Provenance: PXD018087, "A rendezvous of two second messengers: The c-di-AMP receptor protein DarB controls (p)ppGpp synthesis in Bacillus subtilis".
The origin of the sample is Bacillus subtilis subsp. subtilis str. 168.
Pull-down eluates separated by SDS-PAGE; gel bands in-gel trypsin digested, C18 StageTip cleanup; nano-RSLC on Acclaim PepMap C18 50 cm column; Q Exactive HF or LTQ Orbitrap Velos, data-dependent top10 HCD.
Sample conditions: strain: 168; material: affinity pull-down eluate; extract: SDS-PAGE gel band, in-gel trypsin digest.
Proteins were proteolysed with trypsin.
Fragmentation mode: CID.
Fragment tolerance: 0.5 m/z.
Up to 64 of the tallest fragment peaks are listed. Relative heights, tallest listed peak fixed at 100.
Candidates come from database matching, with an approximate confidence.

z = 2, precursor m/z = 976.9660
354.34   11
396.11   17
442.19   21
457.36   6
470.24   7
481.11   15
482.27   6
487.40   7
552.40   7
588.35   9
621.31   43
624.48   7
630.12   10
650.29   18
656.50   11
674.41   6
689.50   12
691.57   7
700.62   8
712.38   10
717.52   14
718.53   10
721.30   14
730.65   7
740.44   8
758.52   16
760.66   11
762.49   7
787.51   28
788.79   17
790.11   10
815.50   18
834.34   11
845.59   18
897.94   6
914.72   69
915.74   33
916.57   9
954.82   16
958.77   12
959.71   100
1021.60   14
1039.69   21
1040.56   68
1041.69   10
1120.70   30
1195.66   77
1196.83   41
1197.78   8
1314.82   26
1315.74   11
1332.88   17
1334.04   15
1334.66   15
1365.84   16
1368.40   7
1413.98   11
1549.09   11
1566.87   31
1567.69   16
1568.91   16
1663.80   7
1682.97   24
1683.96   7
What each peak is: 457.36 -> b4-H2O; 588.35 -> b5; 621.31 -> y5; 674.41 -> y13-H2O 2+; 730.65 -> a7; 740.44 -> b7-H2O; 758.52 -> b7; 787.51 -> a8; 815.50 -> b8; 914.72 -> b9; 915.74 -> b9 M+1; 1021.60 -> y9-H2O; 1039.69 -> y9; 1120.70 -> y10-H2O; 1195.66 -> y11; 1196.83 -> y11 M+1; 1314.82 -> b13-H2O; 1315.74 -> b13-H2O M+1; 1332.88 -> b13; 1334.04 -> b13 M+1; 1365.84 -> y13; 1566.87 -> b15; 1567.69 -> b15 M+1; 1663.80 -> b16-H2O
Sequence: DTEELGIGVGDFVSFDPR
Est. probability: 90%
Modified residues: none | Monoisotopic mass: 1951.9163 Da | Mass error: +0.6 ppm | Explained intensity: 48% | Protein's organism: Bacillus subtilis